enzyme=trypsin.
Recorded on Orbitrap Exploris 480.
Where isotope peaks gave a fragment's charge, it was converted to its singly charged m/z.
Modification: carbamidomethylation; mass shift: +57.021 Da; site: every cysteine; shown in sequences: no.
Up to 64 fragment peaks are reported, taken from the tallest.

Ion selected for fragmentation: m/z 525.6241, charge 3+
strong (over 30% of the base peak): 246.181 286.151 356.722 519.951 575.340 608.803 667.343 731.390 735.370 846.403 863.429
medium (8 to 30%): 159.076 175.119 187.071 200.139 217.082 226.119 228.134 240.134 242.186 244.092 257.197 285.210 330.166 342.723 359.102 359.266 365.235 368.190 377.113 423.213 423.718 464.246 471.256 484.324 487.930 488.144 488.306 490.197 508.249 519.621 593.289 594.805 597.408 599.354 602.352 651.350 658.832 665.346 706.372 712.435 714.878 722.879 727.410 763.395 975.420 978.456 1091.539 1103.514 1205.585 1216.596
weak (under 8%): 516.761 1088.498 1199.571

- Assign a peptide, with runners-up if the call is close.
  IKKNIDQCSEIVK (prob. 99%)

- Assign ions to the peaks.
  {"200.139": "int NI-CO", "217.082": "int SE", "228.134": "int NI", "242.186": "b(2)", "244.092": "int DQ", "246.181": "y(2)", "257.197": "int KK", "330.166": "int SEI", "356.722": "b(6)++", "359.102": "int CSE-H2O", "359.266": "y(3)", "368.190": "y(6)++", "377.113": "int CSE", "423.213": "y(7)-H2O++", "423.718": "y(7)-H2O++ isotope", "471.256": "int KNID", "484.324": "b(4)", "487.930": "y(12)+++", "488.306": "y(4)", "490.197": "int CSEI", "519.621": "parent-H2O+++", "519.951": "parent-NH3+++", "575.340": "y(5)", "597.408": "b(5)", "608.803": "b(10)++", "658.832": "y(11)-NH3++", "665.346": "b(11)++", "667.343": "y(11)++", "706.372": "b(12)-NH3++", "712.435": "b(6)", "714.878": "b(12)++", "722.879": "y(12)-NH3++", "731.390": "y(12)++", "735.370": "y(6)", "846.403": "y(7)-NH3", "863.429": "y(7)", "978.456": "y(8)", "1091.539": "y(9)", "1199.571": "b(10)-NH3", "1205.585": "y(10)", "1216.596": "b(10)"}